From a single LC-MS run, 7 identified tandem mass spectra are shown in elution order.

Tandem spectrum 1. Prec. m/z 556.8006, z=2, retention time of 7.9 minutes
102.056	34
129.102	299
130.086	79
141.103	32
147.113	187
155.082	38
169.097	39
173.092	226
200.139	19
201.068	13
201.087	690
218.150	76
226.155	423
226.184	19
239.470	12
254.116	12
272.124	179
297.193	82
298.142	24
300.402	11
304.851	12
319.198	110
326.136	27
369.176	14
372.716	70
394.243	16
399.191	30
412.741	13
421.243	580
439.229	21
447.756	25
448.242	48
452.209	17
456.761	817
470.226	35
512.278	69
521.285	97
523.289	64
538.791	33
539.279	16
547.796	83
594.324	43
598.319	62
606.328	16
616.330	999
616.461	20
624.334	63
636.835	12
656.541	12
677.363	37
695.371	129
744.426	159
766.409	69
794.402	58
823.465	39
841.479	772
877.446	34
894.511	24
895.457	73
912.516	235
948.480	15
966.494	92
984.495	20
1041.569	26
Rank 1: AEAPKPAETAK
How sure: very strong
Other possibilities: none
Order taken from the database: none
Annotation:
102.056	34	imm. E
129.102	299	y_1-H2O+
130.086	79	y_1-NH3+
141.103	32	internal AP-CO
147.113	187	y_1+
155.082	38	n/a
169.097	39	internal AP
173.092	226	a_2+
200.139	19	y_2-H2O+
201.068	13	n/a
201.087	690	b_2+
218.150	76	y_2+
226.155	423	internal PK
226.184	19	n/a
239.470	12	n/a
254.116	12	b_3-H2O+
272.124	179	b_3+
297.193	82	internal APK
298.142	24	internal EAP
300.402	11	n/a
304.851	12	n/a
319.198	110	y_3+
326.136	27	n/a
369.176	14	b_4+
372.716	70	y_7++
394.243	16	internal APKP
399.191	30	n/a
412.741	13	n/a
421.243	580	y_8++
439.229	21	b_9-H2O++
447.756	25	y_9-H2O++
448.242	48	y_4+
452.209	17	n/a
456.761	817	y_9++
470.226	35	internal PAETA
512.278	69	y_10-H2O++
521.285	97	y_10++
523.289	64	internal PKPAE
538.791	33	n/a
539.279	16	n/a
547.796	83	precursor-H2O++
594.324	43	b_6+
598.319	62	y_6-H2O+
606.328	16	n/a
616.330	999	y_6+
616.461	20	n/a
624.334	63	internal PKPAET
636.835	12	n/a
656.541	12	n/a
677.363	37	n/a
695.371	129	n/a
744.426	159	y_7+
766.409	69	a_8+
794.402	58	b_8+
823.465	39	y_8-H2O+
841.479	772	y_8+
877.446	34	b_9-H2O+
894.511	24	y_9-H2O+
895.457	73	b_9+
912.516	235	y_9+
948.480	15	b_10-H2O+
966.494	92	b_10+
984.495	20	n/a
1041.569	26	n/a

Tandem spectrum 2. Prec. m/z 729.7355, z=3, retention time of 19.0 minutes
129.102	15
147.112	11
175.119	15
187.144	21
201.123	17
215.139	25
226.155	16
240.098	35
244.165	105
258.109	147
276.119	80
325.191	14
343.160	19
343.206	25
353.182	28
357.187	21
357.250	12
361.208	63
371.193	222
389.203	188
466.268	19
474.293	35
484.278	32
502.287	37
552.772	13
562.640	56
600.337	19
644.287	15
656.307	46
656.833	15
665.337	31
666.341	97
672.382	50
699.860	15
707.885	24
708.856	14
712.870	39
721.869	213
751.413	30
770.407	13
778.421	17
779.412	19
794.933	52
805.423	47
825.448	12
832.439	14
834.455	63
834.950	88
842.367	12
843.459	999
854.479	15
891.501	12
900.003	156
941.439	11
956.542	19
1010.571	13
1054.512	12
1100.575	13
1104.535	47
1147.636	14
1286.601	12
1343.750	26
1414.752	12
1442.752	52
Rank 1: SSTIIPSGTPVHRPNGQTLPK
How sure: very strong
Other possibilities: none
Order taken from the database: S1-T3, G8-T9, P10-V11, P14-T18
Annotation:
129.102	15	y_1-H2O+
147.112	11	y_1+
175.119	15	n/a
187.144	21	internal TI-CO
201.123	17	n/a
215.139	25	internal TI
226.155	16	y_2-H2O+
240.098	35	n/a
244.165	105	y_2+
258.109	147	b_3-H2O+
276.119	80	b_3+
325.191	14	n/a
343.160	19	internal PSGT
343.206	25	n/a
353.182	28	n/a
357.187	21	n/a
357.250	12	y_3+
361.208	63	a_4+
371.193	222	b_4-H2O+
389.203	188	b_4+
466.268	19	n/a
474.293	35	a_5+
484.278	32	b_5-H2O+
502.287	37	b_5+
552.772	13	n/a
562.640	56	n/a
600.337	19	n/a
644.287	15	n/a
656.307	46	n/a
656.833	15	n/a
665.337	31	n/a
666.341	97	n/a
672.382	50	y_12++
699.860	15	n/a
707.885	24	n/a
708.856	14	n/a
712.870	39	n/a
721.869	213	n/a
751.413	30	y_14++
770.407	13	n/a
778.421	17	n/a
779.412	19	n/a
794.933	52	y_15++
805.423	47	n/a
825.448	12	n/a
832.439	14	n/a
834.455	63	y_16-H2O++
834.950	88	y_16-NH3++
842.367	12	n/a
843.459	999	y_16++
854.479	15	y_8+
891.501	12	n/a
900.003	156	y_17++
941.439	11	n/a
956.542	19	y_18++
1010.571	13	y_9+
1054.512	12	n/a
1100.575	13	n/a
1104.535	47	n/a
1147.636	14	y_10+
1286.601	12	n/a
1343.750	26	y_12+
1414.752	12	n/a
1442.752	52	n/a

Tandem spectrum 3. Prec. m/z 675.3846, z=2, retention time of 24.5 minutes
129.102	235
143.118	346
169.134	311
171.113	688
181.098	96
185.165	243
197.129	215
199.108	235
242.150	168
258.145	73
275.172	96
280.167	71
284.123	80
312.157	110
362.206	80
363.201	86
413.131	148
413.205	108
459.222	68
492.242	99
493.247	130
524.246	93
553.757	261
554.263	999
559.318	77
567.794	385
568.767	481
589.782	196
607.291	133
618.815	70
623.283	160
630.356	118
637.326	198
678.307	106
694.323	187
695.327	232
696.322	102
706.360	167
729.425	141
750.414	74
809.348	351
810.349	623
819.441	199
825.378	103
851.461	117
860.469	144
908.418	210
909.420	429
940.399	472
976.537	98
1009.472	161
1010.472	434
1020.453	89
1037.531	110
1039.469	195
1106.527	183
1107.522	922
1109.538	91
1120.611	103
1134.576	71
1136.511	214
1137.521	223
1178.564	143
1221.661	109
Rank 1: KTFLMVAGGAVQK
How sure: strong
Other possibilities: none
Order taken from the database: F3-L4, G8-A10, Q12-K13
Annotation:
129.102	235	y_1-H2O+
143.118	346	n/a
169.134	311	n/a
171.113	688	n/a
181.098	96	n/a
185.165	243	n/a
197.129	215	n/a
199.108	235	n/a
242.150	168	n/a
258.145	73	y_2-NH3+
275.172	96	y_2+
280.167	71	y_6++
284.123	80	n/a
312.157	110	n/a
362.206	80	n/a
363.201	86	n/a
413.131	148	n/a
413.205	108	n/a
459.222	68	n/a
492.242	99	n/a
493.247	130	n/a
524.246	93	n/a
553.757	261	n/a
554.263	999	n/a
559.318	77	y_6+
567.794	385	n/a
568.767	481	n/a
589.782	196	n/a
607.291	133	n/a
618.815	70	n/a
623.283	160	n/a
630.356	118	y_7+
637.326	198	n/a
678.307	106	n/a
694.323	187	n/a
695.327	232	n/a
696.322	102	n/a
706.360	167	n/a
729.425	141	y_8+
750.414	74	n/a
809.348	351	n/a
810.349	623	n/a
819.441	199	n/a
825.378	103	n/a
851.461	117	n/a
860.469	144	y_9+
908.418	210	n/a
909.420	429	n/a
940.399	472	n/a
976.537	98	b_10+
1009.472	161	n/a
1010.472	434	n/a
1020.453	89	n/a
1037.531	110	n/a
1039.469	195	n/a
1106.527	183	n/a
1107.522	922	n/a
1109.538	91	n/a
1120.611	103	y_11+
1134.576	71	n/a
1136.511	214	n/a
1137.521	223	n/a
1178.564	143	n/a
1221.661	109	y_12+
Looks chimeric with: GIAPTVDAMESTR [z=2] - b_2+ 171.113, b_3+ 242.150, y_3+ 363.201, y_4+ 492.242, y_5+ 623.283, y_6+ 694.323, y_7+ 809.348, y_8+ 908.418

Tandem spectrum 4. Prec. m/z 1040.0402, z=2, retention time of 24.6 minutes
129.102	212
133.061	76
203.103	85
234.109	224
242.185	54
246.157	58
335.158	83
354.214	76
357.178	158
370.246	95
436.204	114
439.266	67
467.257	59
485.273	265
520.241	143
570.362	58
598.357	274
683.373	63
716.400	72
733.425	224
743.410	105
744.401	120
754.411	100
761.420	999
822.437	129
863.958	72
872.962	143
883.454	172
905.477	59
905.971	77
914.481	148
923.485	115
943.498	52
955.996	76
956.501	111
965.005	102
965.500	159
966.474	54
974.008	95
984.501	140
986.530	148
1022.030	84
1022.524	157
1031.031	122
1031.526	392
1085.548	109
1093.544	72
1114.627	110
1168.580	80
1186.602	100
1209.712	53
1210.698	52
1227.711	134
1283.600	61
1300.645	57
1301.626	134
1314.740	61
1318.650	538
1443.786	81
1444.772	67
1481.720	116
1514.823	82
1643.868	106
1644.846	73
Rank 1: KIQDLYPQKLSEAETTTN
How sure: very strong
Other possibilities: none
Order taken from the database: K1-I2, P7-Q8
Annotation:
129.102	212	n/a
133.061	76	y_1+
203.103	85	internal TT
234.109	224	y_2+
242.185	54	b_2+
246.157	58	n/a
335.158	83	y_3+
354.214	76	internal PQK
357.178	158	internal IQD
370.246	95	b_3+
436.204	114	y_4+
439.266	67	n/a
467.257	59	n/a
485.273	265	b_4+
520.241	143	internal QDLY
570.362	58	a_5+
598.357	274	b_5+
683.373	63	internal PQKLSE
716.400	72	n/a
733.425	224	a_6+
743.410	105	b_6-H2O+
744.401	120	b_6-NH3+
754.411	100	n/a
761.420	999	b_6+
822.437	129	b_14++
863.958	72	b_15-H2O++
872.962	143	b_15++
883.454	172	n/a
905.477	59	n/a
905.971	77	n/a
914.481	148	b_16-H2O++
923.485	115	b_16++
943.498	52	n/a
955.996	76	n/a
956.501	111	n/a
965.005	102	b_17-H2O++
965.500	159	b_17-NH3++
966.474	54	n/a
974.008	95	b_17++
984.501	140	n/a
986.530	148	b_8+
1022.030	84	n/a
1022.524	157	n/a
1031.031	122	precursor-H2O++
1031.526	392	precursor-NH3++
1085.548	109	n/a
1093.544	72	y_10+
1114.627	110	b_9+
1168.580	80	n/a
1186.602	100	n/a
1209.712	53	b_10-H2O+
1210.698	52	n/a
1227.711	134	b_10+
1283.600	61	n/a
1300.645	57	y_12-H2O+
1301.626	134	y_12-NH3+
1314.740	61	b_11+
1318.650	538	y_12+
1443.786	81	b_12+
1444.772	67	n/a
1481.720	116	y_13+
1514.823	82	b_13+
1643.868	106	b_14+
1644.846	73	n/a

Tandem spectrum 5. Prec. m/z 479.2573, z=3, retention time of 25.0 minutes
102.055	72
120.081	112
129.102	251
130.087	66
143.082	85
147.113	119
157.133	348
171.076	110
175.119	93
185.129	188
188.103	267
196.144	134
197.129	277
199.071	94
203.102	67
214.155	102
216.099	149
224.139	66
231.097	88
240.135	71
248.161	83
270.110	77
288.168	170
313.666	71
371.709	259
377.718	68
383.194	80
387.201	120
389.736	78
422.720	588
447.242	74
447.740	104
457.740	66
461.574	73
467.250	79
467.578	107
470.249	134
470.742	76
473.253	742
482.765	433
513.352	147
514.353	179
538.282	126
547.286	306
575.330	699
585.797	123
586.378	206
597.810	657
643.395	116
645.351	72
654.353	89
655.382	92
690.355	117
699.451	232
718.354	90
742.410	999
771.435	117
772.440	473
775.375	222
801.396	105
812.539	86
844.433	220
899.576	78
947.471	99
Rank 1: QLTEADRLFNTK
How sure: very strong
Other possibilities: none
Order taken from the database: R7-N10
Annotation:
102.055	72	imm. E
120.081	112	imm. F
129.102	251	y_1-H2O+
130.087	66	y_1-NH3+
143.082	85	n/a
147.113	119	y_1+
157.133	348	n/a
171.076	110	n/a
175.119	93	n/a
185.129	188	n/a
188.103	267	n/a
196.144	134	n/a
197.129	277	n/a
199.071	94	n/a
203.102	67	n/a
214.155	102	a_2+
216.099	149	n/a
224.139	66	b_2-H2O+
231.097	88	n/a
240.135	71	n/a
248.161	83	y_2+
270.110	77	n/a
288.168	170	n/a
313.666	71	n/a
371.709	259	n/a
377.718	68	n/a
383.194	80	n/a
387.201	120	n/a
389.736	78	y_6++
422.720	588	n/a
447.242	74	y_7++
447.740	104	n/a
457.740	66	n/a
461.574	73	n/a
467.250	79	n/a
467.578	107	n/a
470.249	134	n/a
470.742	76	n/a
473.253	742	precursor-H2O+++
482.765	433	y_8++
513.352	147	n/a
514.353	179	n/a
538.282	126	y_9-H2O++
547.286	306	y_9++
575.330	699	n/a
585.797	123	b_10-H2O++
586.378	206	n/a
597.810	657	y_10++
643.395	116	n/a
645.351	72	y_11-H2O++
654.353	89	y_11++
655.382	92	n/a
690.355	117	n/a
699.451	232	n/a
718.354	90	n/a
742.410	999	n/a
771.435	117	n/a
772.440	473	n/a
775.375	222	n/a
801.396	105	n/a
812.539	86	n/a
844.433	220	n/a
899.576	78	n/a
947.471	99	n/a

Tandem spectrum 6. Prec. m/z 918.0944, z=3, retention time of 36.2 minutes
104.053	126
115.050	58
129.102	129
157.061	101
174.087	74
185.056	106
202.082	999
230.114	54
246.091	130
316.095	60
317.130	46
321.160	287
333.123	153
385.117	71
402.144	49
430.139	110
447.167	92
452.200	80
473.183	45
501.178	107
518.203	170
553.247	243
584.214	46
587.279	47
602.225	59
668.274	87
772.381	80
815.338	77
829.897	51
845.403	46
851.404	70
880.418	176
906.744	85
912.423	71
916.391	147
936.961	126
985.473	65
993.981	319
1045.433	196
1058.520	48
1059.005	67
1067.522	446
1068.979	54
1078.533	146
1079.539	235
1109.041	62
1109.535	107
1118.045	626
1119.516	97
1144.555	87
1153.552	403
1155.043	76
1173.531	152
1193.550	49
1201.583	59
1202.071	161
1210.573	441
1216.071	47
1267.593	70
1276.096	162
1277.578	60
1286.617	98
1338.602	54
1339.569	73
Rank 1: SNMNATFNLTDEKLKETFDTMC[+71.0371]K
How sure: strong
Other possibilities: none
Annotation:
104.053	126	imm. M
115.050	58	n/a
129.102	129	y_1-H2O+
157.061	101	n/a
174.087	74	a_2+
185.056	106	b_2-NH3+
202.082	999	b_2+
230.114	54	n/a
246.091	130	internal NM
316.095	60	b_3-NH3+
317.130	46	internal MNA
321.160	287	y_2+
333.123	153	b_3+
385.117	71	n/a
402.144	49	n/a
430.139	110	b_4-NH3+
447.167	92	b_4+
452.200	80	y_3+
473.183	45	n/a
501.178	107	b_5-NH3+
518.203	170	b_5+
553.247	243	y_4+
584.214	46	n/a
587.279	47	n/a
602.225	59	b_6-NH3+
668.274	87	y_5+
772.381	80	y_12++
815.338	77	y_6+
829.897	51	y_13++
845.403	46	n/a
851.404	70	n/a
880.418	176	y_14++
906.744	85	n/a
912.423	71	precursor-NH3+++
916.391	147	y_7+
936.961	126	y_15++
985.473	65	y_16-NH3++
993.981	319	y_16++
1045.433	196	y_8+
1058.520	48	y_17-H2O++
1059.005	67	y_17-NH3++
1067.522	446	y_17++
1068.979	54	n/a
1078.533	146	n/a
1079.539	235	n/a
1109.041	62	y_18-H2O++
1109.535	107	y_18-NH3++
1118.045	626	y_18++
1119.516	97	n/a
1144.555	87	y_19-H2O++
1153.552	403	y_19++
1155.043	76	n/a
1173.531	152	y_9+
1193.550	49	n/a
1201.583	59	y_20-H2O++
1202.071	161	y_20-NH3++
1210.573	441	y_20++
1216.071	47	n/a
1267.593	70	y_21-NH3++
1276.096	162	y_21++
1277.578	60	n/a
1286.617	98	y_10+
1338.602	54	n/a
1339.569	73	n/a

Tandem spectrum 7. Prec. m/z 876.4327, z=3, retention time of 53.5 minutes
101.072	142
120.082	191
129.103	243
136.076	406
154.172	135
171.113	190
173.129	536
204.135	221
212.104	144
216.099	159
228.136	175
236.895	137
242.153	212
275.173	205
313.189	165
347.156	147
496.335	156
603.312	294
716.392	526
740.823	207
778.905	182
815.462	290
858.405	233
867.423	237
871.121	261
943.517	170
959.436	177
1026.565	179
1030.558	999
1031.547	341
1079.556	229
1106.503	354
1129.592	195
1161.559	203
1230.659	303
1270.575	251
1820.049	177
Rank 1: SIEDKEEQFYQTVSQVLDNVAGK
How sure: strong
Other possibilities: none
Order taken from the database: S1-Q8, Y10-Q11, T12-V13, D18-V20, G22-K23
Annotation:
101.072	142	imm. Q
120.082	191	imm. F
129.103	243	y_1-H2O+
136.076	406	imm. Y
154.172	135	n/a
171.113	190	internal VA
173.129	536	a_2+
204.135	221	y_2+
212.104	144	n/a
216.099	159	internal SQ
228.136	175	internal QV
236.895	137	n/a
242.153	212	n/a
275.173	205	y_3+
313.189	165	n/a
347.156	147	n/a
496.335	156	n/a
603.312	294	y_6+
716.392	526	y_7+
740.823	207	b_12-H2O++
778.905	182	n/a
815.462	290	y_8+
858.405	233	n/a
867.423	237	n/a
871.121	261	n/a
943.517	170	y_9+
959.436	177	b_8+
1026.565	179	n/a
1030.558	999	y_10+
1031.547	341	n/a
1079.556	229	n/a
1106.503	354	b_9+
1129.592	195	n/a
1161.559	203	n/a
1230.659	303	y_12+
1270.575	251	n/a
1820.049	177	n/a

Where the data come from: Species listed for the study: Cellulophaga lytica and Pseudosulfitobacter pseudonitzschiae. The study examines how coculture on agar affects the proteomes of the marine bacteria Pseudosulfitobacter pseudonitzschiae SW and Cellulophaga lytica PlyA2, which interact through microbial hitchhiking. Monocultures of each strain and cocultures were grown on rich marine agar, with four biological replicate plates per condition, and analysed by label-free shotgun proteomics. Sample conditions: material: cells from agar colonies; medium: RMAR agar (1.2% agar). Proteins were digested with trypsin. Note that the data were acquired on Orbitrap Exploris 480 with HCD fragmentation.